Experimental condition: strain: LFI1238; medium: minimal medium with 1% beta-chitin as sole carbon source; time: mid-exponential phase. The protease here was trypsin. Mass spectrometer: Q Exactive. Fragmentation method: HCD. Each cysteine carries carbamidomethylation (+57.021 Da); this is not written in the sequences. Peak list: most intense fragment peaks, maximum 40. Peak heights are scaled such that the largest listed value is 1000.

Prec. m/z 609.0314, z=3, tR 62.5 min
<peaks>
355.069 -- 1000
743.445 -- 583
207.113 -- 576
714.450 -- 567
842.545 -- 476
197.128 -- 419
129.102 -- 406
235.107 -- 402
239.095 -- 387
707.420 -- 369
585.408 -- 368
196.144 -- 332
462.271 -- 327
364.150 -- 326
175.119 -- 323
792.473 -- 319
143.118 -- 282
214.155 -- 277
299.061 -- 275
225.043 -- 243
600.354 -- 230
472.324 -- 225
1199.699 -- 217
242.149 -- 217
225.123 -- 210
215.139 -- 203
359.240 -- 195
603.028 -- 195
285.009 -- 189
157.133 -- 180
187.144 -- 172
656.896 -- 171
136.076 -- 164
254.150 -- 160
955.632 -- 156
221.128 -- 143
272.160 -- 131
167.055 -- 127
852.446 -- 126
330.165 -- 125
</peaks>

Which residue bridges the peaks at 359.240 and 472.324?
Gap: 113.084 | Match: leucine or isoleucine (L/I) | Residue mass: 113.084

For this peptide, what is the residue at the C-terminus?
Arginine, i.e. R.

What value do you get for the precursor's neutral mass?
In daltons, 1824.072, from (m/z − 1.00728) × 3.

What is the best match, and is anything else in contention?
QLGLTLDEIKELLAIR
Posterior probability: 99%

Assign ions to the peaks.
175.119 y1, 214.155 a2, 225.123 b2-NH3, 242.149 b2, 254.150 GLT-H2O internal, 272.160 GLT internal, 330.165 TLD internal, 359.240 y3, 472.324 y4, 585.408 y5, 600.354 y10++, 603.028 parent-H2O+++, 656.896 y11++, 707.420 y12++, 714.450 y6, 792.473 y14++, 842.545 y7, 852.446 b8-H2O, 955.632 y8, 1199.699 y10

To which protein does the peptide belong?
HTH-type transcriptional regulator, MerR-family (VSAL_I2841, B6ENA7), residues 56 to 71.

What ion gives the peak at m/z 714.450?
m/z 714.450 is assigned as y6, that is, the last 6 residues (ELLAIR), charge 1+.

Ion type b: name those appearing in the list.
b2.

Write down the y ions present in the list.
y1, y3, y4, y5, y6, y7, y8, y10, y11, y12 and y14.